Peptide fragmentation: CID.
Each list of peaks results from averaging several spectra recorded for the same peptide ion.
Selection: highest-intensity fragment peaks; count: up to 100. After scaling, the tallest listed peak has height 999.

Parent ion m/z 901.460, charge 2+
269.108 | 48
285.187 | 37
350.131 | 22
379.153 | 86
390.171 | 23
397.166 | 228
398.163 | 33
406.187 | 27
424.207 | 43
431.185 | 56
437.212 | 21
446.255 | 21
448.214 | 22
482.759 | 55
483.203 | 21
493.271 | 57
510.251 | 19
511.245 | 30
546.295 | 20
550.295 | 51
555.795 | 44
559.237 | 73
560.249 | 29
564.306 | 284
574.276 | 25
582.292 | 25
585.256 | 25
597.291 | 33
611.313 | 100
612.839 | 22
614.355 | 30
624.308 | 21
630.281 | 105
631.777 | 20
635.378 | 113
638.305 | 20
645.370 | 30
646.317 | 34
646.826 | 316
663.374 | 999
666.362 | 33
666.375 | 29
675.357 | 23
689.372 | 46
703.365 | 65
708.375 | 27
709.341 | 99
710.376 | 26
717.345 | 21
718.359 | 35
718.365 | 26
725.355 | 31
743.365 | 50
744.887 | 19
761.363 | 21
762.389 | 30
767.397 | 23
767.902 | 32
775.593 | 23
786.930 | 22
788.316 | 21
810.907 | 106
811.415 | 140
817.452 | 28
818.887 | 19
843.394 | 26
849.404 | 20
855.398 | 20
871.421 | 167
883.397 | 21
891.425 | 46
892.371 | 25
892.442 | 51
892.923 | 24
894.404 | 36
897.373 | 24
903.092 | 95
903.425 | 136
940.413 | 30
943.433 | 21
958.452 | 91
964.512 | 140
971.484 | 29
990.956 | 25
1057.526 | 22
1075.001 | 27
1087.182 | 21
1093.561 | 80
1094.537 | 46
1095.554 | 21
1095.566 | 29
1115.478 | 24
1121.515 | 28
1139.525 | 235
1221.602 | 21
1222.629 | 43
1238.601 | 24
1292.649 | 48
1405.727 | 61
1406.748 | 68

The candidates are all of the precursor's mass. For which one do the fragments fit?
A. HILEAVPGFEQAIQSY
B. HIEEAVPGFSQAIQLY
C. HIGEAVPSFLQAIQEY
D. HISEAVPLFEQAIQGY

(A)
Matches among the b and y ions: 21 for A, 2 for B, 2 for C and 2 for D.

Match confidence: near certain
Assignments: 269.108 y2, 379.153 y3-H2O, 397.166 y3, 398.163 y3 M+1, 431.185 int PGFE, 482.759 b9++, 493.271 b4, 510.251 y4, 546.295 b5-H2O, 559.237 int PGFEQ, 560.249 int PGFEQ M+1, 564.306 b5, 611.313 b11++, 630.281 int PGFEQA, 635.378 a6, 638.305 b12-NH3++, 645.370 b6-H2O, 646.826 b12++, 663.374 b6, 703.365 b13++, 709.341 y6, 767.397 b14++, 767.902 b14++ M+1, 810.907 b15++, 811.415 b15++ M+1, 817.452 b8, 892.442 precursor-H2O++, 892.923 precursor-NH3++, 964.512 b9, 1093.561 b10, 1121.515 y10-H2O, 1139.525 y10, 1221.602 b11, 1238.601 y11, 1292.649 b12, 1405.727 b13, 1406.748 b13 M+1